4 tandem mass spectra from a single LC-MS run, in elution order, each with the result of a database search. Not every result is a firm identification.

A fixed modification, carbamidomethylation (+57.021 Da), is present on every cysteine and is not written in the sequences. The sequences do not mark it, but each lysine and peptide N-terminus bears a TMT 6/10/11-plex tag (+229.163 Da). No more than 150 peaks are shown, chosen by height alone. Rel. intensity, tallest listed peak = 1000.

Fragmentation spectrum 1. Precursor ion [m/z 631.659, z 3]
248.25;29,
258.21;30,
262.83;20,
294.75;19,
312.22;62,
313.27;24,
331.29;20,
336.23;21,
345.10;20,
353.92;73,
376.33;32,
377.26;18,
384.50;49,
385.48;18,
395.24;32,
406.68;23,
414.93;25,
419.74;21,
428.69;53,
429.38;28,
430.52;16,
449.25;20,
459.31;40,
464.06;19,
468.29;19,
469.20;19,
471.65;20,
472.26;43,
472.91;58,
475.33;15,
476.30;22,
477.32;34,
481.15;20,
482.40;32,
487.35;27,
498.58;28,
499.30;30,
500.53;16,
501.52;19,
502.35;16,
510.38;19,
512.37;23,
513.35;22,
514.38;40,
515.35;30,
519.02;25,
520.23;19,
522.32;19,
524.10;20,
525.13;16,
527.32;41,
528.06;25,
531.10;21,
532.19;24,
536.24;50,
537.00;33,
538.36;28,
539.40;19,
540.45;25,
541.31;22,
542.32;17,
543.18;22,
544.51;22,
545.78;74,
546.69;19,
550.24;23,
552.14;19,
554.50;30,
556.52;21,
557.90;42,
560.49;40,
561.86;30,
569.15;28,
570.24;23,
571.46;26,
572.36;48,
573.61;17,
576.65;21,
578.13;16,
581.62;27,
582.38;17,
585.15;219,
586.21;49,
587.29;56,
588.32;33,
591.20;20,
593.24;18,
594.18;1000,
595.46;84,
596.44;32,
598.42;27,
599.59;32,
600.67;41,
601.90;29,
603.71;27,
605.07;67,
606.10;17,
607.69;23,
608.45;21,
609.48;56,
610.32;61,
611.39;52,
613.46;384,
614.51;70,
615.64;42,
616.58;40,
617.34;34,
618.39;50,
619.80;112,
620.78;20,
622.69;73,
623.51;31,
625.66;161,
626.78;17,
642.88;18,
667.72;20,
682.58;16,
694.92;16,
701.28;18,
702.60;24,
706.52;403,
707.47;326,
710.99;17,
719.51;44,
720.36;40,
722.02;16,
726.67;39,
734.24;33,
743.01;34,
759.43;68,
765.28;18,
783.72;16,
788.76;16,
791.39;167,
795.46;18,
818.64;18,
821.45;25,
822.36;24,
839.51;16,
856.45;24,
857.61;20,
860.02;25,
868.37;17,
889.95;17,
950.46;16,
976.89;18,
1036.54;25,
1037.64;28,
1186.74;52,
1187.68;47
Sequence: FAAVTHSQDPPAEHR as its M+1 isotope
Estimated probability: 0.99
Molecular formula: C80[13C]4H127N24[15N]O25
Monoisotopic mass: 1890.9539 Da
Explained intensity: 33%
Peak identities:
- y2, 312.22
- y4, 512.37
- b9-H2O++, 585.15
- b9++, 594.18
- y5, 609.48
- precursor-H2O+++, 625.66
- y6, 706.52
- b5, 719.51
- b13++, 791.39
- y7, 821.45
- y9, 1036.54
- b9, 1186.74
- b9 isotope, 1187.68

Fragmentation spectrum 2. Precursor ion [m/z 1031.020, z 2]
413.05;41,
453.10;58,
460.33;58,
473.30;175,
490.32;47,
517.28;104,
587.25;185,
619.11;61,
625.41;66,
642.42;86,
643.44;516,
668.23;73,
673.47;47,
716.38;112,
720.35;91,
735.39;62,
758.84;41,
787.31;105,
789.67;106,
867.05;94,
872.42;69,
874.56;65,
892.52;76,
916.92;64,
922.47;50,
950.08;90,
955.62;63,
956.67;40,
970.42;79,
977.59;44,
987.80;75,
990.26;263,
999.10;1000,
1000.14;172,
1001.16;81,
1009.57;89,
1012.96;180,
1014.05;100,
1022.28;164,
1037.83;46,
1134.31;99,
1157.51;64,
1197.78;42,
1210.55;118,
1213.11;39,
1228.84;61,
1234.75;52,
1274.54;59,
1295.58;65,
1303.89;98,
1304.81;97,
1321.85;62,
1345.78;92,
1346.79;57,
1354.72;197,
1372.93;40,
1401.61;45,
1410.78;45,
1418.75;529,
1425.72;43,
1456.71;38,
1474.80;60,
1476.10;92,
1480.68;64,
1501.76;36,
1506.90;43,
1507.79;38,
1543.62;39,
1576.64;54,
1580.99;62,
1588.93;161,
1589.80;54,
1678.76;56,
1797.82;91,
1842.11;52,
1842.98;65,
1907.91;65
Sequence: NQDEAPQSGM(ox)N(deam)GLPK
Estimated probability: 0.98
Molecular formula: C80[13C]8H143N21[15N]2O31S
Monoisotopic mass: 2060.0250 Da
Explained intensity: 32%
Peak identities:
- y2, 473.30
- b3, 587.25
- y4-H2O, 625.41
- y4, 643.44
- y11++, 673.47
- b4, 716.38
- b5, 787.31
- precursor-H2O++, 1022.28
- b10, 1303.89
- b10 isotope, 1304.81
- y11, 1345.78
- y11 isotope, 1346.79
- b11-NH3, 1401.61
- b11, 1418.75
- y12-H2O, 1456.71
- y12, 1474.80
- b13, 1588.93

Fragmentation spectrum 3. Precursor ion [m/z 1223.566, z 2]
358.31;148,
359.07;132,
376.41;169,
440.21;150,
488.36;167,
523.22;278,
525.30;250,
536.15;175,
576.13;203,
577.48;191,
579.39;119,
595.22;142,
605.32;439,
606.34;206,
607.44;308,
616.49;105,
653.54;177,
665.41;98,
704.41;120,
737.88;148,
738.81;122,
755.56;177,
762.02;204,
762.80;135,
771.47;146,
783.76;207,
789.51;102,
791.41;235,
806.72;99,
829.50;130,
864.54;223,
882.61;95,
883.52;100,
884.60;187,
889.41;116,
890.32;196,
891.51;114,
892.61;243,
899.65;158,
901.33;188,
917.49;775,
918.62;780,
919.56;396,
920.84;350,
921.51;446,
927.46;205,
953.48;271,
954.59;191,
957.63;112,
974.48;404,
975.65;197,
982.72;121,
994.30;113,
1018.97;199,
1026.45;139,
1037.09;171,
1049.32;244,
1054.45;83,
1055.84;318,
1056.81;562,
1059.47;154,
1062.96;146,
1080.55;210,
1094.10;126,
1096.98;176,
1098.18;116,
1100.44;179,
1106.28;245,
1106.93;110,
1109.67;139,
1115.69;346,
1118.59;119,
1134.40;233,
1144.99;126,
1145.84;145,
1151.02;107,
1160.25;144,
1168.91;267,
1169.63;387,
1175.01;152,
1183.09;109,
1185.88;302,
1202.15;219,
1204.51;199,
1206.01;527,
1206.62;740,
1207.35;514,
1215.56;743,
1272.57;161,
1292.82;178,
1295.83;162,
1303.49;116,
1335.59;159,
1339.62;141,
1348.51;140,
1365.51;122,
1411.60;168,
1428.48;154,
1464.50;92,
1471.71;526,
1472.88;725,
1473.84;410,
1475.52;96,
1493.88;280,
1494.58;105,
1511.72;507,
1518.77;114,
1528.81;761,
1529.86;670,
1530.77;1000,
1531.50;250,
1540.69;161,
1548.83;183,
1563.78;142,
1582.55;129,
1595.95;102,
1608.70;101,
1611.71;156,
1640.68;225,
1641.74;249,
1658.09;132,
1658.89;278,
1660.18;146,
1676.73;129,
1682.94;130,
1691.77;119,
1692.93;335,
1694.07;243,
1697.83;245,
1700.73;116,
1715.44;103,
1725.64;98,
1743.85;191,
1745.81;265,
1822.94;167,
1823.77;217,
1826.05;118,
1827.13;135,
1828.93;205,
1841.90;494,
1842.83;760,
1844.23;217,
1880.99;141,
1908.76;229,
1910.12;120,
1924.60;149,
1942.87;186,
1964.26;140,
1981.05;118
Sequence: QCSPSQGPCCTAQCAFK as its M+1 isotope
Estimated probability: 0.98
Molecular formula: C94[13C]8H163N27[15N]2O32S4
Monoisotopic mass: 2444.1111 Da
Explained intensity: 19%
Peak identities:
- b1, 358.31
- y1, 376.41
- b3, 605.32
- b3 isotope, 606.34
- b5-H2O, 771.47
- b5, 789.51
- y5, 882.61
- a6, 889.41
- b6, 917.49
- y14++, 920.84
- y6, 953.48
- y6 isotope, 954.59
- b7, 974.48
- b7 isotope, 975.65
- y7 or b8-NH3, 1054.45
- y10, 1471.71
- y11-NH3, 1511.72
- y11, 1528.81
- y11 isotope, 1529.86
- b12, 1563.78
- b13, 1691.77
- y13, 1743.85

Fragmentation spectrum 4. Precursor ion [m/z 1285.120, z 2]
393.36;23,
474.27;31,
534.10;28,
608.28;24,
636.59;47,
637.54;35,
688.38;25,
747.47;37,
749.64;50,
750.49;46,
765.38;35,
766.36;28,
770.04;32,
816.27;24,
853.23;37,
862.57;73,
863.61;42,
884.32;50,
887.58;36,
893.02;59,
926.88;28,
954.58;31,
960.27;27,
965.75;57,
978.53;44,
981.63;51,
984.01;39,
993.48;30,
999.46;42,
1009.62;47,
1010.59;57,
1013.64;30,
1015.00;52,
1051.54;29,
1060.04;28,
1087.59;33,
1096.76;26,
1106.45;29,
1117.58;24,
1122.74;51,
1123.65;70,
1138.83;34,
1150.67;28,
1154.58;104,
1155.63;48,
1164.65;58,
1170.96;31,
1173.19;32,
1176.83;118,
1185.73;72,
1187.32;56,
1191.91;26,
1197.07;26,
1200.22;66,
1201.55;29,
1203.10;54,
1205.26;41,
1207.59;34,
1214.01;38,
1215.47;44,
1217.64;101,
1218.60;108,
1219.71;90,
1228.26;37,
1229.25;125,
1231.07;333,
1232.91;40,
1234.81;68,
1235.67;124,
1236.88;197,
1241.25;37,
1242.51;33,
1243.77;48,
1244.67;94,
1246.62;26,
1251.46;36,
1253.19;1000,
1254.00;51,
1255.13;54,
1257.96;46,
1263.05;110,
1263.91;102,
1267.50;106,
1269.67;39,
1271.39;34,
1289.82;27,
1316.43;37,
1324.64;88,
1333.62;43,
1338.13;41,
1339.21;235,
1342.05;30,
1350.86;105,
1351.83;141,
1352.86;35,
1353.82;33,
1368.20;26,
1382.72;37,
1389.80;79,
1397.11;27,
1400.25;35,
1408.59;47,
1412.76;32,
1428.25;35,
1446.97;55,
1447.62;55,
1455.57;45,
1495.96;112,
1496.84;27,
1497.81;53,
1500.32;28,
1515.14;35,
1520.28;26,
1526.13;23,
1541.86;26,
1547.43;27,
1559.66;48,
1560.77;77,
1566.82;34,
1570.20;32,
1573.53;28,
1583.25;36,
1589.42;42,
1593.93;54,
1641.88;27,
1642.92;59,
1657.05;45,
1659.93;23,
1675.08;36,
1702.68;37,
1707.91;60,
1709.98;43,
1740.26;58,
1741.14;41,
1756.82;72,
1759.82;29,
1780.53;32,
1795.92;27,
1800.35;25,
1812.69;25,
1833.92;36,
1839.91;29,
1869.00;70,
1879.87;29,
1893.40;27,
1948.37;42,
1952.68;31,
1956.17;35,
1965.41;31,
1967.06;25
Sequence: YNELLFIIDTCQGASM(ox)YER as its M+1 isotope
Estimated probability: 0.70
Alternative assignments: YN(deam)ELLFIIDTCQGASM(ox)YER, probability 0.10
Peak identities for the first candidate:
- b1, 393.36
- b5, 862.57
- b5 isotope, 863.61
- a6, 981.63
- b6, 1009.62
- y9, 1117.58
- b7, 1122.74
- y10-NH3, 1201.55
- b8-H2O, 1217.64
- y10, 1218.60
- y10 isotope, 1219.71
- b8, 1235.67
- y11, 1333.62
- b9, 1350.86
- y13, 1559.66
- b11-H2O, 1593.93

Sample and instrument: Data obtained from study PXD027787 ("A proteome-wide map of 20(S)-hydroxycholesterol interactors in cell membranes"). Source organism: Mus musculus. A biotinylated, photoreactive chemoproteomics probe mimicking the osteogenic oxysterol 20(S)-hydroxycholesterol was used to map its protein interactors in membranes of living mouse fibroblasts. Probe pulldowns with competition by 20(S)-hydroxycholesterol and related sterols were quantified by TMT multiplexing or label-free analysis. The sample was digested using trypsin. Ion dissociation was performed by CID. Low-resolution MS/MS; allow 0.5 m/z on fragment masses.